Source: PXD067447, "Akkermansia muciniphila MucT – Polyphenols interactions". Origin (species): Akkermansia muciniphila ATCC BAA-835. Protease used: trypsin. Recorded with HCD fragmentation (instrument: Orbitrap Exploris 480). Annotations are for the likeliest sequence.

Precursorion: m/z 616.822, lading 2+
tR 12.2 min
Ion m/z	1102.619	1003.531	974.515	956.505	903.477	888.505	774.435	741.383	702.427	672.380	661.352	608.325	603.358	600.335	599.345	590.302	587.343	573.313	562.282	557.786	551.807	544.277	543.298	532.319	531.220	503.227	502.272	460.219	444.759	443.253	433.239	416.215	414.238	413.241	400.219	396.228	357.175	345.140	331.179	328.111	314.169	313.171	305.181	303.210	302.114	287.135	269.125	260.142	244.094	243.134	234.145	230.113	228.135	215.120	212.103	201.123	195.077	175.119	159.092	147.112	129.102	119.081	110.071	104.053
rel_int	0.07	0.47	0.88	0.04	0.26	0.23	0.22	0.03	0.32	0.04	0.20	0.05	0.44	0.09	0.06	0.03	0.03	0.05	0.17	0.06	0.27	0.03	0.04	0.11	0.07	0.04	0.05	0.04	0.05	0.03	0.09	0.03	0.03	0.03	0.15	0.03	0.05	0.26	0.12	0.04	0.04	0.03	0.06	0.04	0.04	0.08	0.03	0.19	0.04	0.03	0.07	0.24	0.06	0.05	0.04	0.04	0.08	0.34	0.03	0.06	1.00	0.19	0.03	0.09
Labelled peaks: 175.119 is y_1, 532.319 is y_4, 603.358 is y_5, 702.427 is y_6, 888.505 is y_7, 444.759 is y_7++, 1003.531 is y_8, 502.272 is y_8++, 230.113 is b_2, 345.140 is b_3, 531.220 is b_4, 557.786 is y_9-NH3++, 212.103 is b_2-H2O, 328.111 is b_3-NH3, 503.227 is a_4, 400.219 is internal-VATQ, 159.092 is immonium W
Best match: TQDWVATQKR
Estimated confidence: 0.99
Lower-ranked matches: -
Modifications: none
Chemical formula: C53H85N17O17
Monoisotopic mass: 1231.6309 Da
Bond coverage: 6 of 9
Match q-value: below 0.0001
Protein: Ribosomal L11 methyltransferase (Amuc_1619, B2ULZ5)
Residues: 66-75
Taxon: Akkermansia muciniphila
Measured neutral mass: 1231.629 Da